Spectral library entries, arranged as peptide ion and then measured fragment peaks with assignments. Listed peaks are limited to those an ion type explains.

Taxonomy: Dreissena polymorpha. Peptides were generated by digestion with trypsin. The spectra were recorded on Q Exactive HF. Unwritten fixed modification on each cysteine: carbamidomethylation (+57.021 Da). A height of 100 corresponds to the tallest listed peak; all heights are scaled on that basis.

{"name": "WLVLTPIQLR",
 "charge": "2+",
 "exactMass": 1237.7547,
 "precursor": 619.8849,
 "mz": [86.10, 101.07, 158.09, 159.09, 175.12, 183.15, 185.17, 211.14, 213.16, 215.14, 242.15, 271.18, 272.18, 288.20, 300.17, 314.21, 339.20, 381.23, 399.24, 452.29, 609.37, 626.40, 710.42, 727.45, 822.52, 840.53, 921.59, 939.60, 1052.69],
 "y": [42, 2, 5, 40, 23, 5, 10, 2, 10, 5, 2, 2, 100, 5, 71, 4, 13, 2, 17, 2, 9, 57, 2, 40, 2, 64, 2, 76, 16],
 "ann": ["imm. L/I", "imm. Q", "y1-NH3", "imm. W", "y1", "PI-CO internal", "LV-CO internal", "PI internal", "LV internal", "LT internal", "IQ internal", "y2-NH3", "a2", "y2", "b2", "VLT internal", "PIQ internal", "b3-H2O", "b3", "PIQL internal", "y5-NH3", "y5", "b6", "y6", "y7-H2O", "y7", "y8-H2O", "y8", "y9"]}
Confidence: very strong